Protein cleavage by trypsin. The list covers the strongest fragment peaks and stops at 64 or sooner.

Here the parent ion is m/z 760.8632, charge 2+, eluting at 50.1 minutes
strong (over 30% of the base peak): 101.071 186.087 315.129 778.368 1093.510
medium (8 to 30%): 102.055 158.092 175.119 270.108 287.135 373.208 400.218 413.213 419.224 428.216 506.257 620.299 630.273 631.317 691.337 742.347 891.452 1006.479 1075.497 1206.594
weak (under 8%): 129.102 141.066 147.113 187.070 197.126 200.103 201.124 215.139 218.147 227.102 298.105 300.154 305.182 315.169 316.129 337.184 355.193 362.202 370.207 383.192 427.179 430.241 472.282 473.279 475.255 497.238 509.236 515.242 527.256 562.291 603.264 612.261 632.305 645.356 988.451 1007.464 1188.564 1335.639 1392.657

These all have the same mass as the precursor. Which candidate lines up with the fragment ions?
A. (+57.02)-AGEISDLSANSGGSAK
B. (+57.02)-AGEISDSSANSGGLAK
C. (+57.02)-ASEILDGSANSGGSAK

It is A, (+57.02)-AGEISDLSANSGGSAK. Counting the matched b and y ions gives 20 for A, 13 for B and 10 for C.

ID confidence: fairly confident, 90%
Identified fragments: 101.071: a1, 102.055: Imm-E, 129.102: y1-H2O, 147.113: y1, 158.092: a2, 186.087: b2, 187.070: internal GE, 201.124: y2-NH3, 218.147: y2, 287.135: a3, 300.154: internal GEI, 305.182: y3, 315.129: b3, 362.202: y4, 400.218: a4, 419.224: y5, 428.216: b4, 497.238: b5-H2O, 506.257: y6, 515.242: b5, 612.261: b6-H2O, 620.299: y7, 630.273: b6, 691.337: y8, 778.368: y9, 891.452: y10, 1006.479: y11, 1075.497: y12-H2O, 1093.510: y12, 1206.594: y13, 1335.639: y14, 1392.657: y15